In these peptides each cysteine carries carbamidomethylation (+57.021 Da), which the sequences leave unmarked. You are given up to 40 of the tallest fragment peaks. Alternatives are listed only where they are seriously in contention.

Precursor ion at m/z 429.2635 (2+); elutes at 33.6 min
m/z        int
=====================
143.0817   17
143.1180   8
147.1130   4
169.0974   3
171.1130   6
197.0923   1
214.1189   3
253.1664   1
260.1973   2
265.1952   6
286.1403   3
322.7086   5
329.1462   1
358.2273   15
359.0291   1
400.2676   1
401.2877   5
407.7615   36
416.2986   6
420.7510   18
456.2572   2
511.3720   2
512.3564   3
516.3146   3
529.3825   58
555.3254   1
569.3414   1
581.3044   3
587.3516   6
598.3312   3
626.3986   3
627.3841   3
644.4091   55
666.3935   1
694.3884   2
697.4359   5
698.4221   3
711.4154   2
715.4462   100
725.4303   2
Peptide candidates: {"[+43.0058]-VADLRLK": "65%"}
Precursor neutral mass: 856.512 Da
Annotated peaks:
m/z 147.1130: y1
m/z 260.1973: y2
m/z 416.2986: y3
m/z 529.3825: y4
m/z 265.1952: y4 2+
m/z 644.4091: y5
m/z 322.7086: y5 2+
m/z 715.4462: y6
m/z 358.2273: y6 2+
m/z 143.0817: b1
m/z 214.1189: b2
m/z 329.1462: b3
m/z 598.3312: b5
m/z 711.4154: b6
m/z 511.3720: y4-H2O
m/z 512.3564: y4-NH3
m/z 626.3986: y5-H2O
m/z 627.3841: y5-NH3
m/z 697.4359: y6-H2O
m/z 698.4221: y6-NH3
m/z 581.3044: b5-NH3
m/z 694.3884: b6-NH3
m/z 420.7510: precursor-NH3 2+
m/z 456.2572: int ADLR

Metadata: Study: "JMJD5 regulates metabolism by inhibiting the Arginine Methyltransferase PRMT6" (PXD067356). Species in the dataset: Homo sapiens and Mus musculus. Experimental condition: genotype: JMJD5 catalytically dead mutant. Protease used: trypsin. Note that the data were acquired on Orbitrap Fusion Lumos with HCD fragmentation.